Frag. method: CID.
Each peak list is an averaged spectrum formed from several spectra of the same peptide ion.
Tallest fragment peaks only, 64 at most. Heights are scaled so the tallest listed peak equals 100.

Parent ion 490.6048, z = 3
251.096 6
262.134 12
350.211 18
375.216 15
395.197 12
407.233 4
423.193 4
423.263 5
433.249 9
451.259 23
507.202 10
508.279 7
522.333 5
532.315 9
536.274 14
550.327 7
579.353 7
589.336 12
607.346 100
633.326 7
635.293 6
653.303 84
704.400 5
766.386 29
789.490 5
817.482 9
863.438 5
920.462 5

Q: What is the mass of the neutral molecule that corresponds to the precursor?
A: The m/z less the proton mass (1.00728), all multiplied by 3, is 1468.793 Da.

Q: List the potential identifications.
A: VIHTVGPIYDLDK
Est. probability: 0.99

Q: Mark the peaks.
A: {"607.35": "b6", "653.30": "y5", "766.39": "y6", "451.26": "b4", "350.21": "b3", "375.22": "y3", "262.13": "y2", "589.34": "b6-H2O", "395.20": "int. HTVG", "507.20": "int. YDLD", "817.48": "b8", "433.25": "b4-H2O", "532.32": "b5-H2O", "550.33": "b5", "579.35": "a6", "635.29": "y5-H2O", "789.49": "a8", "704.40": "b7", "863.44": "y7", "423.26": "a4", "522.33": "a5", "920.46": "y8"}

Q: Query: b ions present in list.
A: b3, b4, b5, b6, b7 and b8.

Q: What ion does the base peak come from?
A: The annotation at m/z 607.346 is b6, which stands for the first 6 residues (VIHTVG), charge 1+.